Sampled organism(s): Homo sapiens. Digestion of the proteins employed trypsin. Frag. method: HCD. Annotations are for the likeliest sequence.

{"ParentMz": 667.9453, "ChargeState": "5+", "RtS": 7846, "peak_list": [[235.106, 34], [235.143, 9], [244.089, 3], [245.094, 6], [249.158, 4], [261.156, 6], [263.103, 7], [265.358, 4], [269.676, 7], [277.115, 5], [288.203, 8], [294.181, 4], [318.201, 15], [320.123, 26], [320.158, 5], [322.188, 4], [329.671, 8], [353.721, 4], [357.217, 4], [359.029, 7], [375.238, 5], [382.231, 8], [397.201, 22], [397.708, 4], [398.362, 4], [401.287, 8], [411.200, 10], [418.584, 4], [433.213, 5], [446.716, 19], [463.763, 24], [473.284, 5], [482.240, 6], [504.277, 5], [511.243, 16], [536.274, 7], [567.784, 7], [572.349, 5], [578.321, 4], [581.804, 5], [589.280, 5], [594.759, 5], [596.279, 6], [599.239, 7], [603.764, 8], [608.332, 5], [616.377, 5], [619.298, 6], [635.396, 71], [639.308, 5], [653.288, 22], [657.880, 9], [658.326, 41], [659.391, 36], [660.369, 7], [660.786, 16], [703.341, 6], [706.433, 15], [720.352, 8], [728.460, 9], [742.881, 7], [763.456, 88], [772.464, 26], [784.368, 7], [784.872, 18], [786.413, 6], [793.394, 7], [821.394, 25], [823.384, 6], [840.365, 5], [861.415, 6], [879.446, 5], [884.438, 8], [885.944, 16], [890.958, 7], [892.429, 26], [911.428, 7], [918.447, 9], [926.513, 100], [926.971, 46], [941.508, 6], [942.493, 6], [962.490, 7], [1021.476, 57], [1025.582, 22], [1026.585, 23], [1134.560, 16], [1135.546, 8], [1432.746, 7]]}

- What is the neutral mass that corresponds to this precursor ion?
  Take the m/z, subtract 1.00728, multiply what remains by 5, and you get 3334.690 Da.

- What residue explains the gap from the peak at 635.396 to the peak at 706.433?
  A gap of 71.037 fits alanine (A), residue mass 71.037.

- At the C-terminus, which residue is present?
  R = arginine.

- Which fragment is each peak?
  {"y2 +LR": 288.203, "y3 +L": 401.287, "y4 2+ +H": 269.676, "y5 +P": 635.396, "y5 2+": 318.201, "y6 +A": 706.433, "y6 2+": 353.721, "y7 +G": 763.456, "y7 2+": 382.231, "y8 +Y": 926.513, "y8 2+": 463.763, "y9 +V": 1025.582, "y13 2+": 742.881, "y16 2+ +PDA": 884.438, "b2 +FE": 277.115, "b3 +R": 433.213, "b5 +PQ": 658.326, "b5 2+": 329.671, "b6 +Y": 821.394, "b6 2+": 411.200, "b7 +A": 892.429, "b7 2+": 446.716, "b8 +E": 1021.476, "b8 2+": 511.243, "b9 +I": 1134.560, "b9 2+": 567.784, "b15 2+": 890.958, "a6": 793.394, "int YA": 235.106, "int PM[Oxidation]": 245.094, "int VYG": 320.158, "int LAH": 322.188, "y9 isotope": 1026.585}

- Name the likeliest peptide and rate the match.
  FERPQYAEILLAHPDAPM[Oxidation]SQVYGAPHLLR
Chance of being right: 0.99
Other possibilities: none found

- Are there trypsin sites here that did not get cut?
  No site was missed.

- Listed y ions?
  y2, y3, y4, y5, y6, y7, y8, y9, y13 and y16.

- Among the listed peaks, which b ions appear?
  b2, b3, b5, b6, b7, b8, b9 and b15.

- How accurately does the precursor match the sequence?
  The m/z calculates to 667.9457, so the error is -0.6 ppm.